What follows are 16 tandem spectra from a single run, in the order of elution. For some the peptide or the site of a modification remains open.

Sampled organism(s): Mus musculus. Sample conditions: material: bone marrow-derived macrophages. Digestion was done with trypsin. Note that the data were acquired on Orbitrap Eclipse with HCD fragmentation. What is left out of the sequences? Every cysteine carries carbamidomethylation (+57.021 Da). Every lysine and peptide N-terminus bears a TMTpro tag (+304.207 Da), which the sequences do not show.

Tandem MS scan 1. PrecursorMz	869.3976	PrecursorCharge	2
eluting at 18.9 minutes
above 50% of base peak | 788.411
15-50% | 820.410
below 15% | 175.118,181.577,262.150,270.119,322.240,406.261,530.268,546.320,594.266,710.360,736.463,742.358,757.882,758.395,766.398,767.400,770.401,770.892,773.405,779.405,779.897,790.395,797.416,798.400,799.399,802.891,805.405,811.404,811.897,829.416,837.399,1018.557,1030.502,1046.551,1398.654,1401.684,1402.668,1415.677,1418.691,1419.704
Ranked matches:
1. TAS[Phospho]GGRTEQGM[Oxidation]SR (confidence 0.75)
2. TASGGRT[Phospho]EQGM[Oxidation]SR (confidence 0.15)
Organism: Mus musculus
Assigned peaks, assuming the first: 175.118 [y1]; 262.150 [y2]; 594.266 [y5]; 406.261 [b1]; 530.268 [y5-64]; 1030.502 [y10-64]; 546.320 [b3-98]; 1046.551 [b8-98]; 820.410 [prec-98^2]; 837.399 [prec-64^2]

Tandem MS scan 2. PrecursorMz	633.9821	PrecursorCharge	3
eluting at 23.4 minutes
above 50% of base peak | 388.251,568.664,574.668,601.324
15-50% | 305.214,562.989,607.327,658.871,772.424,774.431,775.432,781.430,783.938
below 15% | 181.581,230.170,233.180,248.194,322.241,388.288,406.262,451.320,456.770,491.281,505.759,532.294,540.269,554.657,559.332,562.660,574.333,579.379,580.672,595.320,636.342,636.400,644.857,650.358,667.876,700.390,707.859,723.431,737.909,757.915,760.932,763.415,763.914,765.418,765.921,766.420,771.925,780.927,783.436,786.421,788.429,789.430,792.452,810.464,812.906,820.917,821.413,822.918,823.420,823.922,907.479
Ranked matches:
1. T[Phospho]PRRDS[Phospho]SGGAK (confidence 0.98)
Organism: Mus musculus
Assigned peaks: 451.320 [y1]; 579.379 [y3]; 636.400 [y4]; 723.431 [y5]; 707.859 [y10^2]; 505.759 [b5^2]; 792.452 [y6-98]; 907.479 [y7-98]; 532.294 [y8-98^2]; 658.871 [y10-98^2]; 456.770 [b5-98^2]; 540.269 [b6-98^2]; 601.324 [prec-98^3]; 305.214 [cleaved tag]

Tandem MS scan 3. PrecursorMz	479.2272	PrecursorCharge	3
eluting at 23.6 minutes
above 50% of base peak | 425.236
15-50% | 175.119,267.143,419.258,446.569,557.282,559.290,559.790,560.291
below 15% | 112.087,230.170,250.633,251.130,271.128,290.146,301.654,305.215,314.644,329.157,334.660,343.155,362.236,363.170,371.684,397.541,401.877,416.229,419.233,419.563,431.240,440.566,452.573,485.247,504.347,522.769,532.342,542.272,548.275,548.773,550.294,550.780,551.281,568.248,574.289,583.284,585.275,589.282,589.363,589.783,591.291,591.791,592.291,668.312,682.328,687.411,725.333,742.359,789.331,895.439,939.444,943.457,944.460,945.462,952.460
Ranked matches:
1. GGLGM[Oxidation]S[Phospho]SRDR (confidence 0.65)
2. GGLGM[Oxidation]SS[Phospho]RDR (confidence 0.30)
Organism: Mus musculus
Assigned peaks, assuming the first: 175.119 [y1]; 290.146 [y2]; 267.143 [y4^2]; 362.236 [b1]; 419.258 [b2]; 532.342 [b3]; 589.363 [b4]; 301.654 [y5-98^2]; 504.347 [a3]; 446.569 [prec-98^3]; 112.087 [imm R-17]; 305.215 [cleaved tag]

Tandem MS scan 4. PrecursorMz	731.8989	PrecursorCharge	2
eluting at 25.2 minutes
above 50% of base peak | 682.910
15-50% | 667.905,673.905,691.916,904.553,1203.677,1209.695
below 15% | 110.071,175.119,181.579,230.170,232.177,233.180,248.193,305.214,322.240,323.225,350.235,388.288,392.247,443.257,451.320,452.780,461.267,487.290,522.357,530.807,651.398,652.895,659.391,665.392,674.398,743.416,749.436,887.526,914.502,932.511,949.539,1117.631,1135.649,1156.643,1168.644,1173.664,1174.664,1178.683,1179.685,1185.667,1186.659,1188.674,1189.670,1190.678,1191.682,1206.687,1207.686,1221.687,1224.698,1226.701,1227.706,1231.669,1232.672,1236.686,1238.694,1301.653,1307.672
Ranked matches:
1. SS[Phospho]PREAK (confidence 0.99)
Organism: Mus musculus
Assigned peaks: 451.320 [y1]; 522.357 [y2]; 651.398 [y3]; 904.553 [y5]; 452.780 [y5^2]; 392.247 [b1]; 887.526 [y5-17]; 487.290 [y6-98^2]; 461.267 [b2-98]; 914.502 [b6-98]; 682.910 [prec-98^2]; 305.214 [cleaved tag]

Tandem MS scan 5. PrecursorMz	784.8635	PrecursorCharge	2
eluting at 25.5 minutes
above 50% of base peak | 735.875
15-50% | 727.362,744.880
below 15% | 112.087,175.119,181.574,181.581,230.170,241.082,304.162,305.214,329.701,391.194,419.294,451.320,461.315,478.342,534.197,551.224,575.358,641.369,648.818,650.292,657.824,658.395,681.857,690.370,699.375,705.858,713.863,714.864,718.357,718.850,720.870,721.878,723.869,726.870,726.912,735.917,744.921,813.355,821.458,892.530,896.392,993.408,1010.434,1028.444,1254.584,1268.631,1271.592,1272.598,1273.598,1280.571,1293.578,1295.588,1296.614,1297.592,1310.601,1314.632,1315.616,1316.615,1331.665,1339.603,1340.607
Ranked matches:
1. RNT[Phospho]YVCSER (confidence 0.99)
Organism: Mus musculus
Assigned peaks: 175.119 [y1]; 304.162 [y2]; 391.194 [y3]; 551.224 [y4]; 650.292 [y5]; 813.355 [y6]; 461.315 [b1]; 575.358 [b2]; 534.197 [y4-17]; 896.392 [y7-98]; 1010.434 [y8-98]; 658.395 [b3-98]; 821.458 [b4-98]; 648.818 [b8-98^2]; 735.875 [prec-98^2]; 112.087 [imm R-17]; 305.214 [cleaved tag]

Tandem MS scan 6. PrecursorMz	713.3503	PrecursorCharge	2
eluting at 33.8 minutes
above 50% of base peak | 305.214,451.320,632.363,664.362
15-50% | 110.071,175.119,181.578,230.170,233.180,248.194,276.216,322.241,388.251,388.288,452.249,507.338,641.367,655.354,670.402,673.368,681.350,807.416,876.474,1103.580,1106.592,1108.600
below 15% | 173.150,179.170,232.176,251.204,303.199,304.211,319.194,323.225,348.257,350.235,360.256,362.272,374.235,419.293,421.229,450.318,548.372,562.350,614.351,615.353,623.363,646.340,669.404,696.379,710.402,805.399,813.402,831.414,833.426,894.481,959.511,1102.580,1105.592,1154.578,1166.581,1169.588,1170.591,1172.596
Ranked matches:
1. M[Oxidation]PS[Phospho]SGDK (confidence 0.95)
2. M[Oxidation]PSS[Phospho]GDK (confidence 0.05)
Organism: Mus musculus
Assigned peaks, assuming the first: 451.320 [y1]; 623.363 [y3]; 710.402 [y4]; 452.249 [b1]; 876.474 [y6-98]; 664.362 [prec-98^2]; 681.350 [prec-64^2]; 305.214 [cleaved tag]

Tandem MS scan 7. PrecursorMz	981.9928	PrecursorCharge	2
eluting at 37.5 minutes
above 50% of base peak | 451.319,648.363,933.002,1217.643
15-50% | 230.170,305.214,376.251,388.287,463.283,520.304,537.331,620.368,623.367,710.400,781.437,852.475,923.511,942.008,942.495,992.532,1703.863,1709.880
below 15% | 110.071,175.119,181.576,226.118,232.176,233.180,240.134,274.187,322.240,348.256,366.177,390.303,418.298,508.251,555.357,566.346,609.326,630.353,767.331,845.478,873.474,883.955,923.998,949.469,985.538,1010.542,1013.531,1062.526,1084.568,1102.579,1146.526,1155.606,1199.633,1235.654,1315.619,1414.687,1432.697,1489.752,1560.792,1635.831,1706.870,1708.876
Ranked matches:
1. ASGQPQS[Phospho]AAASGDK (confidence 0.99)
Organism: Mus musculus
Assigned peaks: 451.319 [y1]; 566.346 [y2]; 623.367 [y3]; 710.400 [y4]; 781.437 [y5]; 852.475 [y6]; 923.511 [y7]; 1315.619 [y10]; 376.251 [b1]; 463.283 [b2]; 520.304 [b3]; 648.363 [b4]; 873.474 [b6]; 992.532 [y8-98]; 1217.643 [y10-98]; 609.326 [y10-98^2]; 1489.752 [y13-98]; 630.353 [b4-18]; 942.495 [b7-98]; 1013.531 [b8-98]; 1084.568 [b9-98]; 1155.606 [b10-98]; 1414.687 [b13-98]; 348.256 [a1]; 620.368 [a4]; 845.478 [a6]; 933.002 [prec-98^2]; 226.118 [internal QP]; 305.214 [cleaved tag]

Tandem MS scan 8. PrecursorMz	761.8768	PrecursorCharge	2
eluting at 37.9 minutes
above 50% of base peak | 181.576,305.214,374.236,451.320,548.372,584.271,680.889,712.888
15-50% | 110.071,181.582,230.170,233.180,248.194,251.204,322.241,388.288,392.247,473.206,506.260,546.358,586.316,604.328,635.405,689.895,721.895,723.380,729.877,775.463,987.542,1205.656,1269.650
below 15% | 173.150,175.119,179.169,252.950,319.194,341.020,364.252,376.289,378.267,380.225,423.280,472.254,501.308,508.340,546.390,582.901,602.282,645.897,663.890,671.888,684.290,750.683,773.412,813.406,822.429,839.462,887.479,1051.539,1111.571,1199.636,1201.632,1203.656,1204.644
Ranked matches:
1. S[Phospho]PDGM[Oxidation]SPK (confidence 0.99)
Organism: Mus musculus
Assigned peaks: 451.320 [y1]; 548.372 [y2]; 635.405 [y3]; 839.462 [y5]; 1051.539 [y7]; 684.290 [b3]; 775.463 [y5-64]; 822.429 [y5-17]; 987.542 [y7-64]; 586.316 [b3-98]; 712.888 [prec-98^2]; 729.877 [prec-64^2]; 305.214 [cleaved tag]

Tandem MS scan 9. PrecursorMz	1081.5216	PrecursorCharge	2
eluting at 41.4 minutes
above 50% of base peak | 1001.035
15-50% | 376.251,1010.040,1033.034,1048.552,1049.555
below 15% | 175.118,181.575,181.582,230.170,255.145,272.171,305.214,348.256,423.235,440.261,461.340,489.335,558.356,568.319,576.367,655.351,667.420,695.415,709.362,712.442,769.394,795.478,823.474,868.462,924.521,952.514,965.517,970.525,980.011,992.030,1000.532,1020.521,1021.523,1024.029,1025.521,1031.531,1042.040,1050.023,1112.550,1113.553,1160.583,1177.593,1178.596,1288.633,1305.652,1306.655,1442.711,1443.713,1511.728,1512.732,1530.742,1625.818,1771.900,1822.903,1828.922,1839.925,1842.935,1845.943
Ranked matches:
1. ALS[Phospho]HQEPM[Oxidation]VNSQPAPR (confidence 0.99)
Organism: Mus musculus
Assigned peaks: 175.118 [y1]; 272.171 [y2]; 440.261 [y4]; 568.319 [y5]; 655.351 [y6]; 769.394 [y7]; 868.462 [y8]; 1112.550 [y10]; 376.251 [b1]; 489.335 [b2]; 255.145 [y2-17]; 423.235 [y4-17]; 1048.552 [y10-64]; 1177.593 [y11-64]; 1305.652 [y12-64]; 1442.711 [y13-64]; 558.356 [b3-98]; 695.415 [b4-98]; 823.474 [b5-98]; 952.514 [b6-98]; 348.256 [a1]; 461.340 [a2]; 305.214 [cleaved tag]; 1049.555 [y10-64 M+1]; 1178.596 [y11-64 M+1]

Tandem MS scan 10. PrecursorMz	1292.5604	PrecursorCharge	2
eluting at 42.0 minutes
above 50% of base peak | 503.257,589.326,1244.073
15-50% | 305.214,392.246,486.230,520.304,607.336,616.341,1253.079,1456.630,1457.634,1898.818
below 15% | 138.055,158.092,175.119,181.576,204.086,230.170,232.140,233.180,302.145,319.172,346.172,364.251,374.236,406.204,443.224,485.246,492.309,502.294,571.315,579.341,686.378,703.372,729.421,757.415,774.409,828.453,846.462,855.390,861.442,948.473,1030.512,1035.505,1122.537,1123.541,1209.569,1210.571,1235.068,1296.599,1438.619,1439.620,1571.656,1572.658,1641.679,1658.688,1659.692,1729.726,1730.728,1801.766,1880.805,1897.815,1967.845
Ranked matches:
1. SQS[Phospho]PAASDCSSSSSSASLPSSGR (confidence 0.99)
Organism: Mus musculus
Assigned peaks: 175.119 [y1]; 232.140 [y2]; 319.172 [y3]; 406.204 [y4]; 503.257 [y5]; 616.341 [y6]; 703.372 [y7]; 774.409 [y8]; 861.442 [y9]; 948.473 [y10]; 1035.505 [y11]; 1122.537 [y12]; 1209.569 [y13]; 1296.599 [y14]; 1456.630 [y15]; 1571.656 [y16]; 1658.688 [y17]; 1729.726 [y18]; 1897.815 [y20]; 392.246 [b1]; 520.304 [b2]; 855.390 [b5]; 158.092 [y1-17]; 302.145 [y3-17]; 485.246 [y5-18]; 486.230 [y5-17]; 1438.619 [y15-18]; 1880.805 [y20-17]; 502.294 [b2-18]; 589.326 [b3-98]; 686.378 [b4-98]; 757.415 [b5-98]; 828.453 [b6-98]; 1030.512 [b8-98]; 364.251 [a1]; 492.309 [a2]; 305.214 [cleaved tag]; 1123.541 [y12 M+1]; 1210.571 [y13 M+1]; 1439.620 [y15-18 M+1]; 1457.634 [y15 M+1]; 1572.658 [y16 M+1]

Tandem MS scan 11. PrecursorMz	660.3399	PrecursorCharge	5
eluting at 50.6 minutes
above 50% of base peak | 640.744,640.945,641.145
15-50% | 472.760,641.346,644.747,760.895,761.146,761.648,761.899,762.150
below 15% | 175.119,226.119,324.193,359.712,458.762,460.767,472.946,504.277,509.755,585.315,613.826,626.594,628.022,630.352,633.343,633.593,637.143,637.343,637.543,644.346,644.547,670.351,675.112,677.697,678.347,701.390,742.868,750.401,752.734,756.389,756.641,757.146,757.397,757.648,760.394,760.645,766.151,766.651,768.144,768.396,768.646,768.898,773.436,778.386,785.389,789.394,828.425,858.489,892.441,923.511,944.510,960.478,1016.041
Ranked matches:
1. ARDAPEPQGEEAVEGTRKPS[Phospho]LSER (confidence 0.80)
2. ARDAPEPQGEEAVEGTRKPSLS[Phospho]ER (confidence 0.10)
3. ARDAPEPQGEEAVEGT[Phospho]RKPSLSER (confidence 0.10)
Organism: Mus musculus
Assigned peaks, assuming the first: 175.119 [y1]; 504.277 [y4]; 785.389 [y18^3]; 324.193 [b3^2]; 359.712 [b4^2]; 944.510 [b6]; 472.760 [b6^2]; 585.315 [b8^2]; 613.826 [b9^2]; 678.347 [b10^2]; 742.868 [b11^2]; 778.386 [b12^2]; 892.441 [b14^2]; 670.351 [y6-98]; 773.436 [y11-98^2]; 858.489 [y13-98^2]; 1016.041 [y16-98^2]; 630.352 [b3-17]; 701.390 [b4-17]; 640.744 [prec-98^5]; 640.945 [prec-98^5 M+1]; 641.145 [prec-98^5 M+2]; 641.346 [prec-98^5 M+3]

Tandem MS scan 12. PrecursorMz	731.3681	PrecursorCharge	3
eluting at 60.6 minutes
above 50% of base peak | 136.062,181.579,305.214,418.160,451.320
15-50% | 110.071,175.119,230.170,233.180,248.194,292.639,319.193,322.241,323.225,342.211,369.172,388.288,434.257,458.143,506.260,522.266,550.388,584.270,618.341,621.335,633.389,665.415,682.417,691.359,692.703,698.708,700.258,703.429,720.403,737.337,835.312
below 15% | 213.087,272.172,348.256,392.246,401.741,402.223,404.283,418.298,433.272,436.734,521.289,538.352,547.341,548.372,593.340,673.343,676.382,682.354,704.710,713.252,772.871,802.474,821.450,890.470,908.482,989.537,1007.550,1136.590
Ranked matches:
1. GCVVTSVES[Phospho]SHDVK (confidence 0.55)
2. GCVVTSVESS[Phospho]HDVK (confidence 0.45)
Organism: Mus musculus
Assigned peaks, assuming the first: 451.320 [y1]; 550.388 [y2]; 665.415 [y3]; 802.474 [y4]; 401.741 [y4^2]; 522.266 [b2]; 621.335 [b3]; 720.403 [b4]; 821.450 [b5]; 908.482 [b6]; 1007.550 [b7]; 1136.590 [b8]; 584.270 [y7-18^2]; 890.470 [b6-18]; 989.537 [b7-18]; 772.871 [b12-98^2]; 593.340 [a3]; 698.708 [prec-98^3]; 110.071 [imm H]; 305.214 [cleaved tag]

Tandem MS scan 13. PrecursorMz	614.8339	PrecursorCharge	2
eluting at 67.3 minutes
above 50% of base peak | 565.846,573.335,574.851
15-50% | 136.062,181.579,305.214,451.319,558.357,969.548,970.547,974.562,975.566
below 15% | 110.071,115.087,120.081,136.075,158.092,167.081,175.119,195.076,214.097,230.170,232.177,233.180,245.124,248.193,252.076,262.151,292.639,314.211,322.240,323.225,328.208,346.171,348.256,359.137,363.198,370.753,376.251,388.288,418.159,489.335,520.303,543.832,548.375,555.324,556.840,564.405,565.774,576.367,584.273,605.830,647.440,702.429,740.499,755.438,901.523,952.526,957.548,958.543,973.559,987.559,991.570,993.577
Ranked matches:
1. ALS[Phospho]PITSR (confidence 0.99)
Organism: Mus musculus
Assigned peaks: 175.119 [y1]; 262.151 [y2]; 363.198 [y3]; 573.335 [y5]; 376.251 [b1]; 489.335 [b2]; 158.092 [y1-17]; 245.124 [y2-17]; 346.171 [y3-17]; 555.324 [y5-18]; 755.438 [y7-98]; 558.357 [b3-98]; 348.256 [a1]; 565.846 [prec-98^2]; 605.830 [prec-18^2]; 305.214 [cleaved tag]

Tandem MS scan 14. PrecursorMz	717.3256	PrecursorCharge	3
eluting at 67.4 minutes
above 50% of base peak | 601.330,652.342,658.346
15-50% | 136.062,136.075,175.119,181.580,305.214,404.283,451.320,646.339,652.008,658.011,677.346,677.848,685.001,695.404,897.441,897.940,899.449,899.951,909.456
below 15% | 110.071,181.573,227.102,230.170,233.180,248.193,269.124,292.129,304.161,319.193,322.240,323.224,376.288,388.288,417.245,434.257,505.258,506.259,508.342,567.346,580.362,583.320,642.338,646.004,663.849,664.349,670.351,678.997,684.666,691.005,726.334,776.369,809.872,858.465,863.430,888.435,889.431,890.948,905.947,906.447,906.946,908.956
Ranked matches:
1. VYQYSNS[Phospho]RS[Phospho]PSLER (confidence 0.50)
2. VYQYS[Phospho]NSRS[Phospho]PSLER (confidence 0.40)
Organism: Mus musculus
Assigned peaks, assuming the first: 175.119 [y1]; 304.161 [y2]; 417.245 [y3]; 601.330 [y5]; 404.283 [b1]; 567.346 [b2]; 695.404 [b3]; 858.465 [b4]; 583.320 [y5-18]; 670.351 [y6-98]; 726.334 [b9-98^2]; 376.288 [a1]; 684.666 [prec-98^3]; 136.075 [imm Y]; 305.214 [cleaved tag]

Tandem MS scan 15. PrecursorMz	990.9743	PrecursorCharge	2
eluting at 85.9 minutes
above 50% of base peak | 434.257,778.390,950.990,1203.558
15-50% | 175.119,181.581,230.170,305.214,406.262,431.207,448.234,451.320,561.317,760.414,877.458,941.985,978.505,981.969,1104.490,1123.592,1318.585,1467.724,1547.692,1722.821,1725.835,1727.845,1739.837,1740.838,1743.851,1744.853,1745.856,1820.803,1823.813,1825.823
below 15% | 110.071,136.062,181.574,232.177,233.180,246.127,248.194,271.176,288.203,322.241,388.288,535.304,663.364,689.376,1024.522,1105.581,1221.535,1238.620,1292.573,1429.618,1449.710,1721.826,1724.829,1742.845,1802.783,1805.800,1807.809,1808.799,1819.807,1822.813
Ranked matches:
1. ETQDVTY[Phospho]AQLCIR (confidence 0.99)
Organism: Mus musculus
Assigned peaks: 175.119 [y1]; 288.203 [y2]; 448.234 [y3]; 561.317 [y4]; 689.376 [y5]; 760.414 [y6]; 1104.490 [y8]; 1203.558 [y9]; 1318.585 [y10]; 1547.692 [y12]; 434.257 [b1]; 535.304 [b2]; 663.364 [b3]; 778.390 [b4]; 877.458 [b5]; 978.505 [b6]; 1221.535 [b7]; 1292.573 [b8]; 271.176 [y2-17]; 431.207 [y3-17]; 1429.618 [y11-17]; 406.262 [a1]; 941.985 [prec-98^2]; 981.969 [prec-18^2]; 305.214 [cleaved tag]

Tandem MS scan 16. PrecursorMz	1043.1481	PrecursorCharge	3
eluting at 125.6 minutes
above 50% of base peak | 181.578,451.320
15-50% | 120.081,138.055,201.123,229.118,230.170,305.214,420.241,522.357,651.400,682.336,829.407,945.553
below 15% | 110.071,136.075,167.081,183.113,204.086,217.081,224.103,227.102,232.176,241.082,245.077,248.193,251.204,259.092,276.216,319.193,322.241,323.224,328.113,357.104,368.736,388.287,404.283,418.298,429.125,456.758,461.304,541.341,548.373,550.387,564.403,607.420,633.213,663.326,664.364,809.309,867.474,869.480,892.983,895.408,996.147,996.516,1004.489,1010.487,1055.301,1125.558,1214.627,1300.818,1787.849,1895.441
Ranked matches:
1. DFDFTS[Phospho]TAASEEDLFSEDERK (confidence 0.45)
2. DFDFT[Phospho]STAASEEDLFSEDERK (confidence 0.25)
3. DFDFTST[Phospho]AASEEDLFSEDERK (confidence 0.15)
4. DFDFTSTAAS[Phospho]EEDLFSEDERK (confidence 0.05)
Organism: Mus musculus
Assigned peaks, assuming the first: 451.320 [y1]; 607.420 [y2]; 368.736 [y3^2]; 1214.627 [y7]; 664.364 [y8^2]; 1787.849 [y12]; 420.241 [b1]; 682.336 [b3]; 829.407 [b4]; 1010.487 [prec-98^3]; 120.081 [imm F]; 305.214 [cleaved tag]